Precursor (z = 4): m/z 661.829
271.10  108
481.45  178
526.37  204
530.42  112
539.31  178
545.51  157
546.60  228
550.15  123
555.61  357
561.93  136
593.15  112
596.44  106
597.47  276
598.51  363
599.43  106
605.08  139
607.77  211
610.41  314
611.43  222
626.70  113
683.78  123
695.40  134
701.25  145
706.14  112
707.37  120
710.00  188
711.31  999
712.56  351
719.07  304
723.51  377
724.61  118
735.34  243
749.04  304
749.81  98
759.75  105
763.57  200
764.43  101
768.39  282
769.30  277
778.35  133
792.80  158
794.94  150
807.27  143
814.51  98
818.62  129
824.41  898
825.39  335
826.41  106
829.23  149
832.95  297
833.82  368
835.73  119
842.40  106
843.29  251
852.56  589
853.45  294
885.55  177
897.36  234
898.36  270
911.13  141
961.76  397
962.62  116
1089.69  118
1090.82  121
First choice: NRPGNALEKEVESMGAHLNAYSTR
Confidence in the match: 99%
PTMs: none
Formula: C110H178N36O38S
Monoisotopic mass: 2643.2823 Da
Backbone bonds with an ion: 15 of 23
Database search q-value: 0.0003
Protein: Cytochrome b-c1 complex subunit 1, mitochondrial (UQCRC1, P31800)
Position in protein: 103-126
Protein's organism: Bos taurus
Order not fixed by the main ion series: N1-R2, P3-N5, E12-M14, Y21-R24
Fragment ions: y6 = 711.31 | y7 = 824.41 | b8 = 852.56 | y17^2+ or y8 = 961.76 | b7 = 723.51 | y16^3+ = 598.51 | b10^2+ = 555.61 | y7 isotope = 825.39 | b6 = 610.41 | y13^2+ = 719.07 | y15^2+ = 832.95 | b8 isotope = 853.45 | y14^2+ = 768.39 | y5 = 597.47 | y16^2+ = 897.36 | y4 = 526.37 | y8^2+ = 481.45 | b5 = 539.31 | y10^2+ = 545.51 | b15^2+ = 807.27 | b17^2+ = 911.13 | b11^2+ = 605.08 | b7 isotope = 724.61 | y10 = 1089.69 | b2 = 271.10

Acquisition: Species sampled: Bos taurus. Conditions of this sample: material: brain cortex; health: healthy; treatment: aged (16-24 years). The proteins had been digested by trypsin. Tandem mass spectra were obtained on LTQ Orbitrap by means of CID fragmentation. MS2 resolution: low (0.5 m/z tolerance).